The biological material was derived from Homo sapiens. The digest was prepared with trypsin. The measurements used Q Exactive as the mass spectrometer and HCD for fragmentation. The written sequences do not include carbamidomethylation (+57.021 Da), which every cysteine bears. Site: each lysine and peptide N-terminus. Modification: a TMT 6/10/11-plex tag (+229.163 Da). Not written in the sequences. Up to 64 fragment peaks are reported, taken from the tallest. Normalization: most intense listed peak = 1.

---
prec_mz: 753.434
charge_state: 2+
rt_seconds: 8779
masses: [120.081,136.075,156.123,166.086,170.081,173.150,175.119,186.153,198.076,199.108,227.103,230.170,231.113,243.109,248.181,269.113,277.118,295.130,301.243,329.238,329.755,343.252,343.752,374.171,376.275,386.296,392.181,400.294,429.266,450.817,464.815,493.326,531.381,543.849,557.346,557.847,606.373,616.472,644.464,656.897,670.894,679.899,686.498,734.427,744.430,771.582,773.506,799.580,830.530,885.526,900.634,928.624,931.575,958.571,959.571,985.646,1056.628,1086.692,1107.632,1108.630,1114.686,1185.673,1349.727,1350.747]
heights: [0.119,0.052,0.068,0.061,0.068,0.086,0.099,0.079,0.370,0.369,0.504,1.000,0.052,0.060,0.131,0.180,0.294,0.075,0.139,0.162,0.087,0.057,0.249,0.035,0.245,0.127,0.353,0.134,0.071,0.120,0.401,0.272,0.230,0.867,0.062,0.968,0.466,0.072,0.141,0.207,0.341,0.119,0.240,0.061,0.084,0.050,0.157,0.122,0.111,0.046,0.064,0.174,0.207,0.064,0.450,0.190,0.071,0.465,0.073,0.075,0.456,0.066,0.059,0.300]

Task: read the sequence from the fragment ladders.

With m/z 753.434 and charge 2+, the precursor has a neutral mass of 1504.853 Da.

Series: y; read from: C-terminus; start: water plus a proton (19.018):
y1 166.086: +147.068 = F
y2 295.130: +129.044 = E
y3 392.181: +97.051 = P
Beyond the last y ion, up to the whole peptide (MH+): 1113.68 = a gap that this step does not resolve

In the b series, reading runs from the N-terminus and begins at a proton (1.007):
b1 329.238: +328.231 = V with the terminal +229.16
b2 686.498: +357.260 = K(+229.16)
b3 799.580: +113.082 = L/I
b4 928.624: +129.044 = E
b5 985.646: +57.022 = G
b6 1114.686: +129.040 = E
Last b ion to MH+ minus water: 373.16 = a gap that this step does not resolve

This spectrum was matched to VKIEGEPEF, which has a computed mass of 1504.854 Da. The steps do not tell L from I, so the letters chosen there are not shown by the ladders.

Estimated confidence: confident, 99%
Fragment assignments:
- F immonium, 120.081
- y1, 166.086
- intact tag, 230.170
- y2-H2O, 277.118
- y2, 295.130
- a1, 301.243
- b1, 329.238
- y3-H2O, 374.171
- y3, 392.181
- b4++, 464.815
- b5++, 493.326
- b6++, 557.847
- b7++, 606.373
- b8++, 670.894
- b2, 686.498
- parent-H2O++, 744.430
- a3, 771.582
- b3, 799.580
- b4, 928.624
- b5, 985.646
- a6, 1086.692
- b6, 1114.686